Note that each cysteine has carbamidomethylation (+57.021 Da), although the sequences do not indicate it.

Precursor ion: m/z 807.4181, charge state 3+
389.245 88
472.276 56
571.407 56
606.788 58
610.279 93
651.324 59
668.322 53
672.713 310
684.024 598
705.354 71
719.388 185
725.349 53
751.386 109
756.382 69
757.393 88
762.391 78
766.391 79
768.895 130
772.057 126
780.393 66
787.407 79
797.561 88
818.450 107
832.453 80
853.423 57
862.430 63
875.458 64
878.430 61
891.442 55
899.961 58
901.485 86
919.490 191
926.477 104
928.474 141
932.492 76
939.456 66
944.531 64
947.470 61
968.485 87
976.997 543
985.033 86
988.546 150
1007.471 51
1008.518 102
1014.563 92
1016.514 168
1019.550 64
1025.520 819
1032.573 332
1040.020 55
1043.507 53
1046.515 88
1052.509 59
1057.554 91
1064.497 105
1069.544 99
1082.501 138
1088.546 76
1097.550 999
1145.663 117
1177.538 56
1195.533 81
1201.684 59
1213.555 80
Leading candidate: unassigned
Precursor neutral mass: 2419.232 Da

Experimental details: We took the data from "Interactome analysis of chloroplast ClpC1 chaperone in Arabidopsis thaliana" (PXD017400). Species of origin: Arabidopsis thaliana. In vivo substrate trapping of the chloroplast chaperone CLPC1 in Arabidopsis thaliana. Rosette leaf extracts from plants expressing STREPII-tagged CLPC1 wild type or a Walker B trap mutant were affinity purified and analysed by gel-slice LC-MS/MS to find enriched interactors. Conditions of this sample: material: rosette leaf, StrepTactin affinity eluate. Proteins were cut into peptides with trypsin. Run on Q Exactive.